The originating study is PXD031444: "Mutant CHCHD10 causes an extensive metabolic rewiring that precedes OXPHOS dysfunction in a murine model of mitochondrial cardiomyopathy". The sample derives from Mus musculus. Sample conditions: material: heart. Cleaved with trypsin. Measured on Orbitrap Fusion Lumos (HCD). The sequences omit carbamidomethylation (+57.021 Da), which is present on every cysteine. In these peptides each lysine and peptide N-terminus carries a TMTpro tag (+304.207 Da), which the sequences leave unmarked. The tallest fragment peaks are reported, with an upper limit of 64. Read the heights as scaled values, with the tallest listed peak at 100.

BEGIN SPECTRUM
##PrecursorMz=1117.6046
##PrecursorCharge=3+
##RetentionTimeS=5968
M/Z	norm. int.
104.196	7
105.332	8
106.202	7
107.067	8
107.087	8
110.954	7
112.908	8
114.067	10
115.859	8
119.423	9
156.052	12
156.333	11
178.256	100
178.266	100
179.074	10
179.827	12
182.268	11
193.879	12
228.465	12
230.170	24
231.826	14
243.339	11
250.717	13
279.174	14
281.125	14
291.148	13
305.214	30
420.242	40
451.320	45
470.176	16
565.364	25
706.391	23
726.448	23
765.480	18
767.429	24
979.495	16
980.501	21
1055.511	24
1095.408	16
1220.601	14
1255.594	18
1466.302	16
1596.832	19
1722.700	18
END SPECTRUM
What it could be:
1. DLSFCQAELEADLEKVETVNK	90%
Calculated monoisotopic mass: 3349.7897 Da; Intensity explained: 26%; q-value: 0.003; Source protein: Sorbin and SH3 domain-containing protein 1 (Sorbs1, Q62417); Order not shown by the fragments: L2-F4, C5-Q6, A7-E8, L9-E17, T18-V19
Fragment annotation:
tag ion	305.214
b1	420.242
y1	451.320
y2	565.364
y4	765.480
b4	767.429
b6	1055.511
b8	1255.594